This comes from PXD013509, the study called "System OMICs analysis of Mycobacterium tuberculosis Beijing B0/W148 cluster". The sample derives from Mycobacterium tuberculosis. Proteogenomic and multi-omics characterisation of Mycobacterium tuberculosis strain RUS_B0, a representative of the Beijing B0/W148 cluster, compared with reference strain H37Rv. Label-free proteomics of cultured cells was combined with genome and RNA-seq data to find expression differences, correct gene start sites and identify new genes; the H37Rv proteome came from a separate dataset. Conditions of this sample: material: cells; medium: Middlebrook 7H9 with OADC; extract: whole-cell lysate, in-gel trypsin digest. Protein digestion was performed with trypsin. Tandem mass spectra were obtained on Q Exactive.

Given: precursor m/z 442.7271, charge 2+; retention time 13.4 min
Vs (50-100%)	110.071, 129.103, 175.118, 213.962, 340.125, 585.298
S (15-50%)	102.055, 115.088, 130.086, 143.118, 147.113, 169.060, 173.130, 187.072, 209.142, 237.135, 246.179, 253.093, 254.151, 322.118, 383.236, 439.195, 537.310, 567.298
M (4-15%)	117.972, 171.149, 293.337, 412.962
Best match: EGLSDHVK (very high, 99%)
Mods: none
Monoisotopic mass: 883.4399 Da
Explained intensity: 60%
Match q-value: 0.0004
Residues whose order the peaks leave open: E1-G2, S4-D5
Annotated peaks: 102.055 [a1]; 110.071 [H immonium]; 129.103 [y1-18]; 130.086 [y1-17]; 147.113 [y1]; 169.060 [b2-18]; 187.072 [b2]; 237.135 [HV internal]; 246.179 [y2]; 253.093 [DH internal]; 340.125 [SDH internal]; 383.236 [y3]; 439.195 [SDHV internal]; 567.298 [y5-18]; 585.298 [y5]